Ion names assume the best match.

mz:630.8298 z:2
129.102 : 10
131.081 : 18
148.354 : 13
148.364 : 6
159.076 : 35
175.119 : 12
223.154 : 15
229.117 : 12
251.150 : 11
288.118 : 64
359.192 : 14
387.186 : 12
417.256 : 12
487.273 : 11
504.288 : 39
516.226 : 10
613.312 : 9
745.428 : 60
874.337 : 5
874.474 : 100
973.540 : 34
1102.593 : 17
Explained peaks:
131.081: a2
159.076: b2
175.119: y1
229.117: internal-EV
288.118: b3
359.192: a4
387.186: b4
417.256: y2
487.273: y7^2+
504.288: y3
516.226: b5
745.428: y5
874.474: y6
973.540: y7
Call: SAEVELQSK[GG]R
P(correct): 99%
Chemical formula: C51H89N17O20; Monoisotopic mass: 1259.6470 Da; Explained intensity: 84%; Bonds covered: 7 of 9; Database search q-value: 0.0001; Measured neutral mass: 1259.645 Da

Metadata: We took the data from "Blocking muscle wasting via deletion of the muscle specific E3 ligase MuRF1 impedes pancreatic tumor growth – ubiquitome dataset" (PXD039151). The sample comes from Mus musculus. Conditions of this sample: material: tibialis anterior muscle (pooled); extract: diGly (K-ε-GG) ubiquitin remnant peptide enrichment. Protease used: trypsin. The peptide ions were fragmented by HCD; the mass spectrometer was Orbitrap Fusion Lumos.